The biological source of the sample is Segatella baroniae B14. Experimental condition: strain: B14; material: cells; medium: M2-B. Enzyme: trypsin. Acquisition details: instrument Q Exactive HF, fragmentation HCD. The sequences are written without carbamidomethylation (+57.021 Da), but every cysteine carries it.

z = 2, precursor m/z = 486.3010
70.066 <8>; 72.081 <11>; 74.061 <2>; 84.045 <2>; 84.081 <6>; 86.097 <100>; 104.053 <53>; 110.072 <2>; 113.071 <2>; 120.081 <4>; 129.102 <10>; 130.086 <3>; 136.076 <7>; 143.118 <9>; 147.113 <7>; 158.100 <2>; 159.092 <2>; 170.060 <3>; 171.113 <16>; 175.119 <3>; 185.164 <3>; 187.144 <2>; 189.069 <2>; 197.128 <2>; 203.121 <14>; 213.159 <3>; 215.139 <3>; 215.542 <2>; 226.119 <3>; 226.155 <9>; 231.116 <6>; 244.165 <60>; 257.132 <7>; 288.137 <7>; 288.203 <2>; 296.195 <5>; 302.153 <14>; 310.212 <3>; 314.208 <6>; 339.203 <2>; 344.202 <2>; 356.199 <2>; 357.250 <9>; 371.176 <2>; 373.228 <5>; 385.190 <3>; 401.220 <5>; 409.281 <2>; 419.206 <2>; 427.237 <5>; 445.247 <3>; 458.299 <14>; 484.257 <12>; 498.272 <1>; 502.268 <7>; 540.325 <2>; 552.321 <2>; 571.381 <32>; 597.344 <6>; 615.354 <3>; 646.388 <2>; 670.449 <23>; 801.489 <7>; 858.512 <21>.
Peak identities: 86.097 (Imm-L/I) | 244.165 (y2) | 104.053 (Imm-M) | 571.381 (y5) | 670.449 (y6) | 858.512 (y8) | 171.113 (b2) | 302.153 (b3) | 458.299 (y4) | 203.121 (internal MV-CO) | 72.081 (Imm-V) | 129.102 (y1-H2O) | 357.250 (y3) | 143.118 (a2) | 226.155 (y2-H2O) | 70.066 (Imm-P) | 801.489 (y7) | 147.113 (y1) | 288.137 (internal GMV) | 314.208 (internal VIT) | 231.116 (internal MV) | 84.081 (Imm-K-NH3) | 597.344 (b6-H2O) | 401.220 (b4) | 373.228 (a4) | 296.195 (internal VIT-H2O) | 213.159 (internal VI) | 445.247 (internal MVIT) | 615.354 (b6) | 130.086 (y1-NH3) | 185.164 (internal VI-CO) | 215.139 (internal IT) | 187.144 (internal IT-CO) | 197.128 (internal IT-H2O) | 189.069 (internal GM) | 344.202 (internal MVI) | 74.061 (Imm-T)
Proposed sequence: LGMVITLPK
Reliability: confident
Theoretical neutral mass: 970.5885 Da | Mass error: -1.1 ppm | Intensity explained: 85% | Backbone bonds with an ion: 8 of 8 | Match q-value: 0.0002 | Protein's organism: Segatella baroniae